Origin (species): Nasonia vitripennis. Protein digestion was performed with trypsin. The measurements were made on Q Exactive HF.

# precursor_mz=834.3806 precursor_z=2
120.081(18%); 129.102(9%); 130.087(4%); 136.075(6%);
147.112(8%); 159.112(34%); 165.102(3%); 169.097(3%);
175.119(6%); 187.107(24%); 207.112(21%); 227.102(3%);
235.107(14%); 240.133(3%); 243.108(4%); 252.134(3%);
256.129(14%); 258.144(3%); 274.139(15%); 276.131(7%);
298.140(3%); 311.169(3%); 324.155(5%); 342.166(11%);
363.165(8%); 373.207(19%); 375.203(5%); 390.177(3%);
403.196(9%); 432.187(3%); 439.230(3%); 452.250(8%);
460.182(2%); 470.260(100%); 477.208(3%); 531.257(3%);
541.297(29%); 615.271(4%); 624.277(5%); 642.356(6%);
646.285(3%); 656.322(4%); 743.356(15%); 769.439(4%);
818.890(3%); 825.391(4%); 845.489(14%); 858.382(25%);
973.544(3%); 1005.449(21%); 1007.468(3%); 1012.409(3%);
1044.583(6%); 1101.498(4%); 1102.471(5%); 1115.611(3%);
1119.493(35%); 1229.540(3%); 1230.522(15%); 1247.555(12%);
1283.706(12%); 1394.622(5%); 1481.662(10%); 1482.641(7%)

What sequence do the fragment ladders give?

Precursor at m/z 834.3806 and 2+, hence neutral mass 1666.747 Da.

From a start of water plus a proton (19.018), the y ions read from the C-terminal end:
y1 147.112: +128.094 = K
y3 373.207: +226.095 = a gap that could be E + P
y4 470.260: +97.053 = P
y5 541.297: +71.037 = A
y6 656.322: +115.025 = D
y7 743.356: +87.034 = S
y8 858.382: +115.026 = D
y9 1005.449: +147.067 = F
y10 1119.493: +114.044 = N
y11 1247.555: +128.062 = Q
y12 1394.622: +147.067 = F
y13 1481.662: +87.040 = S
From the last y ion to the whole peptide (MH+): 186.09 = a gap that could be W, or S + V

b series, read from the N-terminus, starting from a proton (1.007):
b2 187.107: +186.100 = a gap that could be S + V
b3 274.139: +87.032 = S

These steps get as far as [186.100]SFQNFDSDAP[226.095]K, leaving the gaps open.

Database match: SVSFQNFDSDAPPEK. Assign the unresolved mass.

186.100: SV, 186.100 by calculation
226.095: PE, 226.095 by calculation
Calculated mass 1666.747 Da; observed 1666.747 Da.

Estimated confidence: confident
Peak identities:
ion	m/z
imm(F)	120.081
y1-H2O+	129.102
y1-NH3+	130.087
y1+	147.112
a2+	159.112
b2-H2O+	169.097
b2+	187.107
SF-CO internal	207.112
PE internal	227.102
SF internal	235.107
QN internal	243.108
b3-H2O+	256.129
y2-H2O+	258.144
b3+	274.139
PPE internal	324.155
SFQ internal	363.165
y3+	373.207
FQN internal	390.177
b4-H2O+	403.196
y4-H2O+	452.250
y4+	470.260
SFQN internal	477.208
b5-H2O+	531.257
y5+	541.297
y11-H2O++	615.271
y11++	624.277
b6-NH3+	646.285
y6+	656.322
y7+	743.356
y8+	858.382
y9+	1005.449
y10-NH3+	1102.471
y10+	1119.493
y11-H2O+	1229.540
y11-NH3+	1230.522
y11+	1247.555
y12+	1394.622
y13+	1481.662